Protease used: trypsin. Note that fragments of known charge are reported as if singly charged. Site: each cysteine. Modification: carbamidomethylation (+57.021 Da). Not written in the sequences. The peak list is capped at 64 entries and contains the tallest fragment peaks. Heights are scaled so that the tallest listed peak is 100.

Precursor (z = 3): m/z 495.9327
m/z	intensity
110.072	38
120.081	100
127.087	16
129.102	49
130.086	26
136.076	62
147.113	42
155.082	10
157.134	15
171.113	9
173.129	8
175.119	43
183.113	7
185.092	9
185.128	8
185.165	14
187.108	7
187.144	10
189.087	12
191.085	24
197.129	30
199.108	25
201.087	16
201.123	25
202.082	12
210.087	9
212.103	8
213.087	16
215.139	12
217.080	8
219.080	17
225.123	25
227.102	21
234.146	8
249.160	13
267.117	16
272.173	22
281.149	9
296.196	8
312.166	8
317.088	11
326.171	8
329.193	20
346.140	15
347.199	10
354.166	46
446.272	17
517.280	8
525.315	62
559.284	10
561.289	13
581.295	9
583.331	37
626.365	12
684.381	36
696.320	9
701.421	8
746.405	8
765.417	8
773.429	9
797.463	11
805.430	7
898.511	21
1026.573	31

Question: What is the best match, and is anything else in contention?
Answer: M[+15.9949]AGALGATLTHVTAR [99%]

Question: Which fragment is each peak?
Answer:
mz,ion
110.072,H immonium
155.082,b2-CH4SO
175.119,y1
191.085,a2
212.103,b3-CH4SO
219.080,b2
329.193,y3-H2O
446.272,y4
561.289,b12-H2O++
583.331,y5
684.381,y6
797.463,y7
898.511,y8
1026.573,y10

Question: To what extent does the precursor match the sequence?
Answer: -0.5 ppm, based on a calculated m/z of 495.9329.

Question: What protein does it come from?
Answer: GTP-binding protein 2 (LOC118281152, A0A9R0F0S0, Spodoptera frugiperda), residues 315 to 329; number of other genes with the same peptide: 2.

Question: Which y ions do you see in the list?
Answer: y1, y4, y5, y6, y7, y8 and y10.